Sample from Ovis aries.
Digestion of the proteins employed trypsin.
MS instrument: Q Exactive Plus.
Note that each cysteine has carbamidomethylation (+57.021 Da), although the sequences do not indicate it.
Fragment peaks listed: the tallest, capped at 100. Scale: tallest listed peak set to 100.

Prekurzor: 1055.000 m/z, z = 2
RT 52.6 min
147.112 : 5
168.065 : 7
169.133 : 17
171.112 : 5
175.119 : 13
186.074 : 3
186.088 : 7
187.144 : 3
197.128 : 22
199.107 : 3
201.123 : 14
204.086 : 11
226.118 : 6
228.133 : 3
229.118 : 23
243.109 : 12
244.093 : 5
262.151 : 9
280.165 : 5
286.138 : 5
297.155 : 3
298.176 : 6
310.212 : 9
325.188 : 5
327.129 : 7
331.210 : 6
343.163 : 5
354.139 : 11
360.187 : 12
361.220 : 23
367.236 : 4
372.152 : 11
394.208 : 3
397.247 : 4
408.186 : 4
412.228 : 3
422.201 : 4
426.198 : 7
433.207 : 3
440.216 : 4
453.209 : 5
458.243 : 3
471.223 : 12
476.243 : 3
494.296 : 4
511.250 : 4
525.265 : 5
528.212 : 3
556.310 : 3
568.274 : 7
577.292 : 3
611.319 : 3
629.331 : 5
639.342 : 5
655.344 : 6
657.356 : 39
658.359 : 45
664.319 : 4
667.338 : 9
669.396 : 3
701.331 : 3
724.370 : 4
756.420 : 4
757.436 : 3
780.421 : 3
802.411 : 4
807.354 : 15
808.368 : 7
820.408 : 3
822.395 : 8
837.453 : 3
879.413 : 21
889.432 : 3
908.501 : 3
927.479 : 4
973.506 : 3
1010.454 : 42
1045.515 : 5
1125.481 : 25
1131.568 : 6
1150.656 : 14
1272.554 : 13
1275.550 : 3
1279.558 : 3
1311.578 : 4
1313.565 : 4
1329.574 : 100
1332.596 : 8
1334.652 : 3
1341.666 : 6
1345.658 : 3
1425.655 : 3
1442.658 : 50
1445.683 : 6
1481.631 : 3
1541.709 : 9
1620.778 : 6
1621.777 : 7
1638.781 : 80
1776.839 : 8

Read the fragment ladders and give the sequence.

The neutral mass calculated from the precursor m/z 1055.000 and charge 2+ is 2107.985 Da.

y ladder (C-terminus first), start = water + proton (19.018):
y1 175.119: +156.101 = R
y2 262.151: +87.032 = S
y3 361.220: +99.069 = V
y4 476.243: +115.023 = D
y5 577.292: +101.049 = T
y6 664.319: +87.027 = S
y8 822.395: +158.076 = tentatively A + S, or G + T, order unknown
y9 879.413: +57.018 = G
y10 1010.454: +131.041 = M
y11 1125.481: +115.027 = D
y12 1272.554: +147.073 = F
y13 1329.574: +57.020 = G
y14 1442.658: +113.084 = L/I
y15 1541.709: +99.051 = V
y16 1638.781: +97.072 = P
MH+ minus the last y ion: 470.21 = unidentified residues

The b series is read from the N-terminus and starts from a proton (1.007):
b2 229.118: +228.111 = tentatively D + L/I, or E + V, or M + P, order unknown
b3 286.138: +57.020 = G
b4 343.163: +57.025 = G
b5 471.223: +128.060 = Q
b6 568.274: +97.051 = P
b7 667.338: +99.064 = V
b8 780.421: +113.083 = L/I
b9 837.453: +57.032 = G
b? 1445.683: +608.230 = unidentified residues

Sequence with mass gaps: [228.111 Da]GGQPVLGFDMG[158.076 Da]STDVSR. Leu and Ile weigh the same, so both are written L.

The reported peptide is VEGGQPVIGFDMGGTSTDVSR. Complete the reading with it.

VE accounts for the 228.111 gap (calc. 228.111).
GT accounts for the 158.076 gap (calc. 158.069).
Calculated mass 2107.984 Da; observed 2107.985 Da.

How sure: very strong
What each peak is: 169.133 [int(PV-CO)], 171.112 [int(IG)], 175.119 [y1], 186.088 [int(GQ)], 197.128 [int(PV)], 201.123 [a2], 226.118 [int(QP)], 229.118 [b2], 243.109 [int(GGQ)], 244.093 [int(EGG)], 262.151 [y2], 286.138 [b3], 310.212 [int(PVI)], 325.188 [int(QPV)], 343.163 [b4], 361.220 [y3], 367.236 [int(PVIG)], 372.152 [int(EGGQ)], 433.207 [int(IGFD)], 453.209 [b5-H2O], 458.243 [y4-H2O], 471.223 [b5], 476.243 [y4], 568.274 [b6], 577.292 [y5], 629.331 [int(PVIGFD)], 639.342 [a7], 664.319 [y6], 667.338 [b7], 780.421 [b8], 820.408 [b9-NH3], 822.395 [y8], 837.453 [b9], 879.413 [y9], 1010.454 [y10], 1125.481 [y11], 1272.554 [y12], 1311.578 [y13-H2O], 1329.574 [y13], 1425.655 [y14-NH3], 1442.658 [y14], 1445.683 [b15], 1541.709 [y15], 1620.778 [y16-H2O], 1621.777 [y16-NH3], 1638.781 [y16]